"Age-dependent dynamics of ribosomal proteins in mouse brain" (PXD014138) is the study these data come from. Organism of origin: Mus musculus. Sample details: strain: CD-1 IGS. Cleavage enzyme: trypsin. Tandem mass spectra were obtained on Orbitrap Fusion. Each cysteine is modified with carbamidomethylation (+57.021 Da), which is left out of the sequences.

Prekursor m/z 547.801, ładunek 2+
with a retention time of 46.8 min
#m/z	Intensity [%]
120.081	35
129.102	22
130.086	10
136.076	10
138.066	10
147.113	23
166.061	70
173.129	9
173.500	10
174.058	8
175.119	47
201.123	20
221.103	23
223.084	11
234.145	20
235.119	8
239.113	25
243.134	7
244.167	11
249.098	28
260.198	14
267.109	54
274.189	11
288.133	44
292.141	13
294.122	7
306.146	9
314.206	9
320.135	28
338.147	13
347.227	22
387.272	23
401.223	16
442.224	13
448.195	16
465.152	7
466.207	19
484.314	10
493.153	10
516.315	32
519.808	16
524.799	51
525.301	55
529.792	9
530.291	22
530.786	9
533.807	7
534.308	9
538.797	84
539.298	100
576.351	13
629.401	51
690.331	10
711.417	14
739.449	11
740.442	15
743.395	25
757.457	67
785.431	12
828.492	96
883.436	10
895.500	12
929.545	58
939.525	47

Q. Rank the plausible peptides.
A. (fo)-HTAQIEIVR
Assignment confidence: 90%
Other contenders: none in contention

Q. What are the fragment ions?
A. 138.066 = a1; 166.061 = b1; 175.119 = y1; 239.113 = a2; 243.134 = IE internal; 249.098 = b2-H2O; 267.109 = b2; 274.189 = y2; 320.135 = b3-H2O; 338.147 = b3; 387.272 = y3; 448.195 = b4-H2O; 466.207 = b4; 516.315 = y4; 538.797 = p-H2O^2; 539.298 = p-H2O^2 13C; 629.401 = y5; 690.331 = b6-H2O; 739.449 = y6-H2O; 757.457 = y6; 828.492 = y7; 929.545 = y8

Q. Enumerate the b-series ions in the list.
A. b1, b2, b3 and b4.

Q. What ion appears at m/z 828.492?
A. The ion y7 accounts for m/z 828.492: the last 7 residues (AQIEIVR), charge 1+.